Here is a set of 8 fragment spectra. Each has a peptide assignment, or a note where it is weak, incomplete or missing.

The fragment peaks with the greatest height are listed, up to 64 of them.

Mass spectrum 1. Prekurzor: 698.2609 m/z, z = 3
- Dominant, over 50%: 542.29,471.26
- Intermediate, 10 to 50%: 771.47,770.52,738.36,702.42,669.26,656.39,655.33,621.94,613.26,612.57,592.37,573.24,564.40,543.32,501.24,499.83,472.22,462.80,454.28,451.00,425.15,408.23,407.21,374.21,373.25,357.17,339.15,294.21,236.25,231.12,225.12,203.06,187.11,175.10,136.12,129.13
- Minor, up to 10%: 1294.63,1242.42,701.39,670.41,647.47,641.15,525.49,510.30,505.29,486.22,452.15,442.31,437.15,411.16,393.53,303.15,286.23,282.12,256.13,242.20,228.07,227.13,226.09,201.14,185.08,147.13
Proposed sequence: HSS(ph)LPT(ph)ES(ph)DEDIAPAQR
Estimated confidence: 90%
Alternative assignments: HS(ph)SLPT(ph)ES(ph)DEDIAPAQR [5%]
Same sequence; the site is what is uncertain.
Monoisotopic mass: 2091.7589 Da
Mass error: +1.0 ppm
Matched intensity: 49%
Protein match: AP-3 complex subunit delta-1 (Ap3d1, O54774)
Protein's organism: Mus musculus
Residues whose order the peaks leave open: H1-S2, S3-L4, P5-E10
Annotation under the best match: 175.10 [y1]; 225.12 [b2]; 236.25 [y4²⁺]; 303.15 [y2]; 357.17 [y3-NH3]; 374.21 [y3]; 407.21 [b4-H3PO4]; 408.23 [b4-H3PO4 iso1]; 454.28 [y4-NH3]; 471.26 [y4]; 472.22 [y4 iso1]; 505.29 [b4]; 542.29 [y5]; 543.32 [y5 iso1]; 613.26 [b10-H3PO4²⁺]; 647.47 [y11-NH3²⁺]; 655.33 [y6]; 770.52 [y7]; 771.47 [y7 iso1]

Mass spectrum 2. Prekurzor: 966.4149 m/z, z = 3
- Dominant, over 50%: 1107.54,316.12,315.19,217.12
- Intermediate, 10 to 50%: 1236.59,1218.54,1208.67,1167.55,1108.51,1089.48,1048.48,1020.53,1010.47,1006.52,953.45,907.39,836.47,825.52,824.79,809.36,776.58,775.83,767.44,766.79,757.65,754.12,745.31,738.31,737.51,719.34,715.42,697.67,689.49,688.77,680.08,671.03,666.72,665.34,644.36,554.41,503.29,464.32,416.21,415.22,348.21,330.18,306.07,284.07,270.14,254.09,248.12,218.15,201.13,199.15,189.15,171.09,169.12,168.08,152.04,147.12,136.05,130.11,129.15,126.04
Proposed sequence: no confident match

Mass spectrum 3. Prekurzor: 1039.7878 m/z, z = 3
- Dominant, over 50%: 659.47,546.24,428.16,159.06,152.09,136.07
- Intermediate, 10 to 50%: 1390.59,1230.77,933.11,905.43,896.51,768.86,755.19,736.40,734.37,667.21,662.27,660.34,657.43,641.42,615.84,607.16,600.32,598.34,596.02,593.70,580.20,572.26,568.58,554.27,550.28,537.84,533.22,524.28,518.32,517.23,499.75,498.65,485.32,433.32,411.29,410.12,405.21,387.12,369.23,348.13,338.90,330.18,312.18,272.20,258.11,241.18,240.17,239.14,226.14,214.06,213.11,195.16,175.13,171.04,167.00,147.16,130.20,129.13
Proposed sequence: THGHLIPTGTQSLWVGNS(ph)DEDEEQEEK with an M+1 precursor
Estimated confidence: 98%
Alternative assignments: nothing close
Monoisotopic mass: 3115.3408 Da
Matched intensity: 32%
Protein match: Ankyrin repeat domain-containing protein 49 (Ankrd49, Q8VE42)
Protein's organism: Mus musculus
Residues whose order the peaks leave open: T1-H2, G3-H4, P7-Q11, L13-E22
Annotation: 129.13 [y1-H2O]; 147.16 [y1]; 159.06 [imm(W)]; 239.14 [b2]; 330.18 [b6²⁺]; 405.21 [y3]; 433.32 [b4]; 518.32 [y8²⁺ or a5]; 533.22 [y4]; 546.24 [b5]; 572.26 [b11²⁺]; 615.84 [b12²⁺]; 641.42 [b6-H2O]; 659.47 [b6 or y10²⁺]; 662.27 [y5]; 667.21 [y11-H3PO4²⁺]; 896.51 [b9-H2O]; 1230.77 [b12]; 1390.59 [y12-H3PO4 or y25-H3PO4²⁺]

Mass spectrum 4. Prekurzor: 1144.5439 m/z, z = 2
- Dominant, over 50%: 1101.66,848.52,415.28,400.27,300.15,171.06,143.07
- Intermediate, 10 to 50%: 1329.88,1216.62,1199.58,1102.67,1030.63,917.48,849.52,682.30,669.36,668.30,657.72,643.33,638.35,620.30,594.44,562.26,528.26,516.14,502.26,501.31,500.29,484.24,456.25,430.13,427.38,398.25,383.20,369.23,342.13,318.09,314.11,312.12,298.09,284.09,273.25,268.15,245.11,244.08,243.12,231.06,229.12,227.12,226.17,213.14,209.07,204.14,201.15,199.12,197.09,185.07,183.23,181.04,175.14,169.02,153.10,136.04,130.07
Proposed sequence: GIEFPMADLDALS(ph)PIHTPQR
Estimated confidence: 99%
Alternative assignments: nothing close
Monoisotopic mass: 2287.0708 Da
Mass error: +1.1 ppm
Matched intensity: 49%
Protein match: TOM1-like protein 2 (Tom1l2, Q5SRX1)
Protein's organism: Mus musculus
Residues whose order the peaks leave open: G1-I2, F4-D10, A11-S13, P14-I15, P18-Q19
Annotation: 143.07 [a2]; 153.10 [b2-H2O]; 171.06 [b2]; 175.14 [y1]; 300.15 [b3]; 383.20 [y3-NH3]; 400.27 [y3]; 484.24 [y4-NH3]; 501.31 [y4]; 620.30 [y5-H2O]; 638.35 [y5]; 848.52 [y7]; 849.52 [y7 iso1]; 917.48 [y8-H3PO4]; 1030.63 [y9-H3PO4]; 1101.66 [y10-H3PO4]; 1102.67 [y10-H3PO4 iso1]; 1199.58 [y10]; 1216.62 [y11-H3PO4]

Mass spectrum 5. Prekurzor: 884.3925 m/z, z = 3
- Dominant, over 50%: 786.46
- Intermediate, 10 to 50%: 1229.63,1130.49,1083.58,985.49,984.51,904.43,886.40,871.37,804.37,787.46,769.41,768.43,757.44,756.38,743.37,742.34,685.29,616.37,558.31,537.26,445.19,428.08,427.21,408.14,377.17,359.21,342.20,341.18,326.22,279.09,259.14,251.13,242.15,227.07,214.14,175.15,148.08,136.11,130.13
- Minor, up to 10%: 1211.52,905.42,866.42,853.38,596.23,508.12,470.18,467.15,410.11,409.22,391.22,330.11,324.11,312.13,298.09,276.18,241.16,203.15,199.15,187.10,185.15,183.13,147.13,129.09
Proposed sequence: TTGSPSDEEPEVLQVLEGS(ph)PQDEK
Estimated confidence: 99%
Alternative assignments: nothing close
Monoisotopic mass: 2650.1535 Da
Mass error: +0.8 ppm
Matched intensity: 35%
Protein match: Tau-tubulin kinase 2 (Ttbk2, Q3UVR3)
Protein's organism: Mus musculus
Residues whose order the peaks leave open: G3-D7, P10-E11, L13-S19, P20-Q21
Annotation: 129.09 [y1-H2O]; 130.13 [y1-NH3]; 147.13 [y1]; 175.15 [a2]; 185.15 [b2-H2O]; 203.15 [b2]; 242.15 [b3-H2O]; 259.14 [y2-NH3]; 276.18 [y2]; 324.11 [b7²⁺]; 391.22 [y3]; 616.37 [y5]; 685.29 [y6-H3PO4]; 742.34 [y7-H3PO4]; 743.37 [y7-H3PO4 iso1]; 871.37 [y8-H3PO4]; 886.40 [b9-H2O]; 904.43 [b9]; 905.42 [b9 iso1]; 984.51 [y9-H3PO4]; 985.49 [y9-H3PO4 iso1]; 1083.58 [y10-H3PO4]; 1130.49 [b11]; 1211.52 [y11-H3PO4 or b12-H2O]; 1229.63 [b12]

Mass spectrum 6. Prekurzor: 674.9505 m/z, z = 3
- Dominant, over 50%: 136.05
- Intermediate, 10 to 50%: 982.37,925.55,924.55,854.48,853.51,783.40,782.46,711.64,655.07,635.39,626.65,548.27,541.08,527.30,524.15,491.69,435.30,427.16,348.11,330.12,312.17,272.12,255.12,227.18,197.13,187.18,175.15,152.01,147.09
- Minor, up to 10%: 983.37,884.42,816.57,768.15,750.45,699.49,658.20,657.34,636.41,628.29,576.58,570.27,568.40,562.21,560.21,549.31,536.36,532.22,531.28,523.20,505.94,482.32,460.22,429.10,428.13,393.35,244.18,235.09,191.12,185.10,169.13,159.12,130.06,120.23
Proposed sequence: ASPHS(ph)SGES(ph)VAAFSLYPR
Estimated confidence: 50%
Alternative assignments: ASPHSS(ph)GES(ph)VAAFSLYPR [20%]; ASPHS(ph)S(ph)GESVAAFSLYPR [15%]; AS(ph)PHSSGES(ph)VAAFSLYPR [5%]
Same sequence; the site is what is uncertain.
Protein match: Potassium/sodium hyperpolarization-activated cyclic nucleotide-gated channel 4 (Hcn4, O70507)
Protein's organism: Mus musculus
Annotation under the best match: 120.23 [imm(F)]; 136.05 [imm(Y)]; 159.12 [b2]; 175.15 [y1]; 197.13 [b4²⁺]; 272.12 [y2]; 393.35 [b4]; 435.30 [y3]; 491.69 [b9-H2O²⁺]; 531.28 [y4-NH3]; 532.22 [a5]; 548.27 [y4]; 560.21 [b5]; 635.39 [y5]; 636.41 [y5 iso1]; 782.46 [y6]; 783.40 [y6 iso1]; 853.51 [y7]; 854.48 [y7 iso1]; 924.55 [y8]; 925.55 [y8 iso1]

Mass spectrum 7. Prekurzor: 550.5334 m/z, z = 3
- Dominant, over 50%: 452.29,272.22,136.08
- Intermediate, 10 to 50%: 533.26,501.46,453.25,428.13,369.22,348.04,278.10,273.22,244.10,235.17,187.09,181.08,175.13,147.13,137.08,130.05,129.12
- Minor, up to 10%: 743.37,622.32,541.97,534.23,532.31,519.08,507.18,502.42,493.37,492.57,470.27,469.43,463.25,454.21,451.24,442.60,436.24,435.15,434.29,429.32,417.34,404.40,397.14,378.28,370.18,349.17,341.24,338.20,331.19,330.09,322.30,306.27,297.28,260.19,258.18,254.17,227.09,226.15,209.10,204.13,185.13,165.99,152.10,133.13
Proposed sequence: none found

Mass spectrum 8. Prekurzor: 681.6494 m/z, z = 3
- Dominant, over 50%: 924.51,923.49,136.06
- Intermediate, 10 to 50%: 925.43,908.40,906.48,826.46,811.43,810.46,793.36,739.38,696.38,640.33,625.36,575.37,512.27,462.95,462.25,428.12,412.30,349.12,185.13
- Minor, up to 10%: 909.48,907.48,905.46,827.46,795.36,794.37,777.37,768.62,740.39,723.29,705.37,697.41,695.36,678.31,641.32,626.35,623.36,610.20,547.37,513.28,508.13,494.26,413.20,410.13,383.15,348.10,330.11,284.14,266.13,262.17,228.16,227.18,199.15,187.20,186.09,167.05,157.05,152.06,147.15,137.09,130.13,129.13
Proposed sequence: S(ph)PTDEIANLVPSVQYSDK
Estimated confidence: 55%
Alternative assignments: SPT(ph)DEIANLVPSVQYSDK [40%]
Same sequence; the site is what is uncertain.
Protein match: Adenylate cyclase type 9 (Adcy9, P51830)
Protein's organism: Mus musculus
Annotation under the best match: 129.13 [y1-H2O]; 136.06 [imm(Y)]; 147.15 [y1]; 167.05 [b2-H3PO4]; 262.17 [y2]; 348.10 [b3-H2O]; 349.12 [y3]; 383.15 [b4-H3PO4]; 462.25 [b9-H3PO4²⁺ or y8²⁺]; 494.26 [y4-H2O]; 512.27 [y4]; 513.28 [y4 iso1]; 610.20 [b5]; 623.36 [y5-NH3]; 625.36 [b6-H3PO4 or y11²⁺]; 640.33 [y5]; 641.32 [y5 iso1]; 696.38 [b7-H3PO4]; 697.41 [b7-H3PO4 iso1]; 705.37 [b6-H2O]; 723.29 [b6]; 739.38 [y6]; 740.39 [y6 iso1]; 810.46 [b8-H3PO4]; 811.43 [b8-H3PO4 iso1]; 826.46 [y7]; 827.46 [y7 iso1]; 905.46 [y8-H2O]; 906.48 [y8-NH3]; 907.48 [y8-NH3 iso1]; 908.40 [b8]; 909.48 [b8 iso1]; 923.49 [y8]; 924.51 [y8 iso1]

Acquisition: Organism(s): Mus musculus. Analysis was carried out on Orbitrap Fusion Lumos. The fragment scans are low resolution (about ±0.5 m/z).